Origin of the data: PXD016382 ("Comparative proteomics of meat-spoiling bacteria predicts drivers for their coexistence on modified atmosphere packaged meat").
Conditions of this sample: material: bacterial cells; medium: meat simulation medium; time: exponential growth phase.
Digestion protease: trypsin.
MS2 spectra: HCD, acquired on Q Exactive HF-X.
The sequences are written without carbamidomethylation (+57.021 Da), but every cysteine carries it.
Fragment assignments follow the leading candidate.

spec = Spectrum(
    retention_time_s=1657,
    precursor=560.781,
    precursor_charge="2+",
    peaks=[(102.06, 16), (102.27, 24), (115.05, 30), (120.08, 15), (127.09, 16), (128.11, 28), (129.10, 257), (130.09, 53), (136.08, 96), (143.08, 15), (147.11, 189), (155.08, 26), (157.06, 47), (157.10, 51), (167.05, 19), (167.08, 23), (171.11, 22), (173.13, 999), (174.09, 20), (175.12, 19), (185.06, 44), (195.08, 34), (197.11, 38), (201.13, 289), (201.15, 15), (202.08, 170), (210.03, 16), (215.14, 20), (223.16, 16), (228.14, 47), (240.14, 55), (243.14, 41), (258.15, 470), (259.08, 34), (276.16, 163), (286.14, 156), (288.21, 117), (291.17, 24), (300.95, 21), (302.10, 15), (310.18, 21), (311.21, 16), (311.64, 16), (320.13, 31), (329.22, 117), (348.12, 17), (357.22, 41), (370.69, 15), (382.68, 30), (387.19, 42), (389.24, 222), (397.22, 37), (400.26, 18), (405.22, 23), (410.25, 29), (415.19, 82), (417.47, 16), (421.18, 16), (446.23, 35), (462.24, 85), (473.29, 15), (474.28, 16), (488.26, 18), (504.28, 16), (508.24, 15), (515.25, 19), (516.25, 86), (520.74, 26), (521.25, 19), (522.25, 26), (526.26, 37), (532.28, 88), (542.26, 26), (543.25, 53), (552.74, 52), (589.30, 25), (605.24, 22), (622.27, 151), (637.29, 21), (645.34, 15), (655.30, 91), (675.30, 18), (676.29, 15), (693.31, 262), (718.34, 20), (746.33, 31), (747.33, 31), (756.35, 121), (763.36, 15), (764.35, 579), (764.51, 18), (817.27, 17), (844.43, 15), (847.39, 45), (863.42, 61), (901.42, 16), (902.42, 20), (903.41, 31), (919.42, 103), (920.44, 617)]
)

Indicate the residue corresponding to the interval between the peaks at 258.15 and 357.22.
The spacing comes out at 99.07. That corresponds to valine (V), residue mass 99.07.

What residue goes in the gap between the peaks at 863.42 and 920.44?
Observed 57.02, residue mass 57.02, matched to glycine (G).

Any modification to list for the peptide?
No modification to report.

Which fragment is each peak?
* 147.11 = y1 +K
* 291.17 = y3 +GS
* 405.22 = y4 +N
* 462.24 = y5 +G
* 622.27 = y6 +C
* 311.64 = y6 2+
* 693.31 = y7 +A
* 764.35 = y8 +A
* 382.68 = y8 2+
* 863.42 = y9 +V
* 920.44 = y10 +G
* 201.13 = b2 +SI
* 258.15 = b3 +G
* 357.22 = b4 +V
* 129.10 = y1-H2O
* 130.09 = y1-NH3
* 605.24 = y6-NH3
* 675.30 = y7-H2O
* 676.29 = y7-NH3
* 746.33 = y8-H2O
* 747.33 = y8-NH3
* 903.41 = y10-NH3
* 240.14 = b3-H2O
* 410.25 = b5-H2O
* 173.13 = a2
* 329.22 = a4
* 143.08 = internal AA
* 157.10 = internal GV
* 171.11 = internal IG
* 228.14 = internal GVA

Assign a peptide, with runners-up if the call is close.
SIGVAACGNGSK, 99%

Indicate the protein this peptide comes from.
Polymer-forming cytoskeletal protein (RAK27_12920, A0AAW9JY52, Carnobacterium maltaromaticum), residues 16 to 27.